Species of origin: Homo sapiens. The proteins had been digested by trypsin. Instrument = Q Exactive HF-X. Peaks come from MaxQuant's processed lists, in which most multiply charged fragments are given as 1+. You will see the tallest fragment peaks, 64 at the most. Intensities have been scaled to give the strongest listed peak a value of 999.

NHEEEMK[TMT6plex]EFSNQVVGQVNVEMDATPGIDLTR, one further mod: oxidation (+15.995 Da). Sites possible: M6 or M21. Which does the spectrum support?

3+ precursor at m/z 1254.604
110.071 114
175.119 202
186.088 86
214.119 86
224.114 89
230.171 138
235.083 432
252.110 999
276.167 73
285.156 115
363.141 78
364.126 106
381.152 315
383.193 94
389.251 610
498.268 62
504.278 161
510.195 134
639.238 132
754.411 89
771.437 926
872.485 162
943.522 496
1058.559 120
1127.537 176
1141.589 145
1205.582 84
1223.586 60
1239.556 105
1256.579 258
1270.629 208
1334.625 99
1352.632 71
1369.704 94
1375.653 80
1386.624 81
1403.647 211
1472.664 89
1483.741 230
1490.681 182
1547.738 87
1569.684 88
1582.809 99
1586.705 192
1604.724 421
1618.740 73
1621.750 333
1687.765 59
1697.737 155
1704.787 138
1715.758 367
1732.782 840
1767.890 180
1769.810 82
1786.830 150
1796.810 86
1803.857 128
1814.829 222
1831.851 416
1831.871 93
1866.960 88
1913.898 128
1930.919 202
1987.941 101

The site is M21, and the peptide is written NHEEEMK[TMT6plex]EFSNQVVGQVNVEM[Oxidation]DATPGIDLTR. The site that agrees with b11 at 1604.724, b12 at 1732.782 and b13 at 1831.851 is M21 and not M6.

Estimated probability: 0.99
Labelled peaks:
- 110.07: H immonium
- 175.12: y1
- 186.09: GQ internal
- 214.12: VN internal
- 224.11: a2
- 230.17: cleaved tag
- 235.08: b2-NH3
- 252.11: b2
- 276.17: y2
- 285.16: VGQ internal
- 363.14: b3-H2O
- 364.13: b3-NH3
- 381.15: b3
- 383.19: PGID internal
- 389.25: y3
- 504.28: y4
- 510.20: b4
- 639.24: b5
- 754.41: y7-NH3
- 771.44: y7
- 872.49: y8
- 943.52: y9
- 1058.56: y10
- 1127.54: b7
- 1141.59: y11-CH4SO
- 1205.58: y11
- 1239.56: b8-NH3
- 1256.58: b8
- 1270.63: y12-CH4SO
- 1334.63: y12
- 1352.63: b21++
- 1369.70: y13-CH4SO
- 1375.65: a9
- 1386.62: b9-NH3
- 1403.65: b9
- 1472.66: b10-H2O
- 1483.74: y14-CH4SO
- 1490.68: b10
- 1547.74: y14
- 1582.81: y15-CH4SO
- 1586.71: b11-H2O
- 1604.72: b11
- 1704.79: a12
- 1715.76: b12-NH3
- 1732.78: b12
- 1767.89: y17-CH4SO
- 1803.86: a13
- 1814.83: b13-NH3
- 1831.85: b13
- 1866.96: y18-CH4SO
- 1913.90: b14-NH3
- 1930.92: b14
- 1987.94: b15